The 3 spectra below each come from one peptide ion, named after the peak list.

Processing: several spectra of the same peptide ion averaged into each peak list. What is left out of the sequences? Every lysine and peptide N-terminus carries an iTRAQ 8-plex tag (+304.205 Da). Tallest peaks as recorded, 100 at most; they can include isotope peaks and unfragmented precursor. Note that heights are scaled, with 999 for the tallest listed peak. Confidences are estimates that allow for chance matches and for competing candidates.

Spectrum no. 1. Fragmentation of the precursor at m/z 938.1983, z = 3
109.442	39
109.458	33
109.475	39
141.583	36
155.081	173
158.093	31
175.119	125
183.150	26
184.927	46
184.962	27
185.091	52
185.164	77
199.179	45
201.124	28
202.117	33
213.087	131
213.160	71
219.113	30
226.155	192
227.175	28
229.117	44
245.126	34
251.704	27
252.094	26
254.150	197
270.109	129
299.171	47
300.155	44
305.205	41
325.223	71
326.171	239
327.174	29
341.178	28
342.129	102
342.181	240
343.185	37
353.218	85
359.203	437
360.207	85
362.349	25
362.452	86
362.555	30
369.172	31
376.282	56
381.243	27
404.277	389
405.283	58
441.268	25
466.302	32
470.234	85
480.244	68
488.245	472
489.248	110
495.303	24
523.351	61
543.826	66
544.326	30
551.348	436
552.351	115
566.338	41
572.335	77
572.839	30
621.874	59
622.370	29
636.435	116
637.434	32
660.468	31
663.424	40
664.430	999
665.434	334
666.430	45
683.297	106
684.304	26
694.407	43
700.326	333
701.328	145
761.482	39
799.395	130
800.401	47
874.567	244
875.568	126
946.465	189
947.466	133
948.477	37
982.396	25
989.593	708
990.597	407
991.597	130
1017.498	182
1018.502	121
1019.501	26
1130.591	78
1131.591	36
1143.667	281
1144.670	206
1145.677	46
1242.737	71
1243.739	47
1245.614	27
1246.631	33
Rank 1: VFLPIDPGVVLLDIAFVPDEPSR
P(correct): 99%
Molecular formula: C126[13C]7H210N29[15N]O36
Calculated monoisotopic mass: 2811.5729 Da
From protein: Photosystem II stability/assembly factor HCF136, chloroplastic (HCF136, O82660)
Location: 88-110
Species: Arabidopsis thaliana
Peak labels:
  155.081 int(PG)
  158.093 y1-NH3
  175.119 y1
  185.091 int(PS)
  185.164 int(VL-CO)
  199.179 int(LL-CO)
  201.124 int(ID-CO)
  213.087 int(DP)
  213.160 int(VL)
  219.113 int(AF)
  227.175 int(LL)
  229.117 int(ID)
  245.126 y2-NH3
  254.150 int(PGV)
  270.109 int(DPG)
  300.155 int(DIA)
  326.171 int(PID)
  327.174 int(PID) 13C
  342.129 int(PDE)
  342.181 y3-NH3
  343.185 y3-NH3 13C
  353.218 int(PGVV)
  359.203 y3
  360.207 y3 13C
  369.172 int(DPGV)
  376.282 a1
  404.277 b1
  405.283 b1 13C
  441.268 int(VLLD)
  466.302 int(PGVVL)
  470.234 y4-H2O
  480.244 int(PIDPG)
  488.245 y4
  489.248 y4 13C
  523.351 a2
  551.348 b2
  552.351 b2 13C
  636.435 a3
  637.434 a3 13C
  664.430 b3
  665.434 b3 13C
  666.430 b3 13C2
  683.297 y6-NH3
  684.304 y6-NH3 13C
  700.326 y6
  701.328 y6 13C
  761.482 b4
  799.395 y7
  800.401 y7 13C
  874.567 b5
  875.568 b5 13C
  946.465 y8
  947.466 y8 13C
  948.477 y8 13C2
  989.593 b6
  990.597 b6 13C
  991.597 b6 13C2
  1017.498 y9
  1018.502 y9 13C
  1019.501 y9 13C2
  1130.591 y10
  1131.591 y10 13C
  1143.667 b8
  1144.670 b8 13C
  1145.677 b8 13C2
  1242.737 b9
  1243.739 b9 13C
  1245.614 y11
  1246.631 y11 13C

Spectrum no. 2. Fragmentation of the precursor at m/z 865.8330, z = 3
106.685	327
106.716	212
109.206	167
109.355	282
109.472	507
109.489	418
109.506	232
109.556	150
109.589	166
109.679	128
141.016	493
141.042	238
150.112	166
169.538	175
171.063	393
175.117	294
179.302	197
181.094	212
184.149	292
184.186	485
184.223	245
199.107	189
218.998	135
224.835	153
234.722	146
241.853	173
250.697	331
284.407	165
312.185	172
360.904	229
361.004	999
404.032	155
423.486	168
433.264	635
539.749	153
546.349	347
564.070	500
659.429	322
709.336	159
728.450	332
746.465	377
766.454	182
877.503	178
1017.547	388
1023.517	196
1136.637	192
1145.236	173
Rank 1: QLISMASLPTLLQEEVLHLR
P(correct): 90%
Molecular formula: C109[13C]7H199N30[15N]O33S
Calculated monoisotopic mass: 2594.4772 Da
From protein: Glutathione gamma-glutamylcysteinyltransferase 1 (PCS1, Q9S7Z3)
Location: 443-462
Species: Arabidopsis thaliana
Peak labels:
  175.117 y1
  312.185 int(LPT)
  433.264 b1
  546.349 b2
  659.429 b3
  728.450 b4-H2O
  746.465 b4
  766.454 y6
  877.503 b5
  1017.547 b7-H2O
  1136.637 y9

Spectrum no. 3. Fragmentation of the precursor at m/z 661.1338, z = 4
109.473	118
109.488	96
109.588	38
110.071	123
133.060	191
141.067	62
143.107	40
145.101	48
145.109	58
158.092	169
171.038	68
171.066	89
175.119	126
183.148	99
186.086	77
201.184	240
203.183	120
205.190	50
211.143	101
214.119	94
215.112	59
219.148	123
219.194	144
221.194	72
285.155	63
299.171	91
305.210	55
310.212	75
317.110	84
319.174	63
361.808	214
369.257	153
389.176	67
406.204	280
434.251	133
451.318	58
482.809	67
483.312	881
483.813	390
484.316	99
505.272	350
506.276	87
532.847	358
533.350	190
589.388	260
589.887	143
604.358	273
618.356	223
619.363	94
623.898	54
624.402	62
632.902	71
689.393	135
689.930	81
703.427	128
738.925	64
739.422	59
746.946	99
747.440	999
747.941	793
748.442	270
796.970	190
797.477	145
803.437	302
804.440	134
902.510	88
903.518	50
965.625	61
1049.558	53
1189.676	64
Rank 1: KLDVLSNDVFVNALVSSGR
P(correct): 99%
Molecular formula: C103[13C]14H197N31[15N]2O35
Calculated monoisotopic mass: 2640.5060 Da
From protein: Fructose-1,6-bisphosphatase, cytosolic (CYFBP, Q9MA79)
Location: 75-93
Species: Arabidopsis thaliana
Peak labels:
  158.092 y1-NH3
  175.119 y1
  186.086 int(NA)
  214.119 int(VN)
  215.112 y2-NH3
  285.155 int(VNA)
  299.171 int(NAL)
  305.210 cleaved tag
  317.110 int(SND)
  319.174 y3
  369.257 b1^2
  389.176 y4-NH3
  406.204 y4
  483.312 b3^2
  483.813 b3^2 13C
  484.316 b3^2 13C2
  505.272 y5
  506.276 y5 13C
  532.847 b4^2
  533.350 b4^2 13C
  589.388 b5^2
  589.887 b5^2 13C
  618.356 y6
  619.363 y6 13C
  623.898 b6-H2O^2
  624.402 b6-NH3^2
  632.902 b6^2
  689.393 y7
  689.930 b7^2
  738.925 b8-NH3^2
  739.422 b8-NH3^2 13C
  747.440 b8^2
  747.941 b8^2 13C
  748.442 b8^2 13C2
  796.970 b9^2
  797.477 b9^2 13C
  803.437 y8
  804.440 y8 13C
  902.510 y9
  903.518 y9 13C
  965.625 b3
  1049.558 y10

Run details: The sample derives from Arabidopsis thaliana. Ion dissociation was performed by HCD.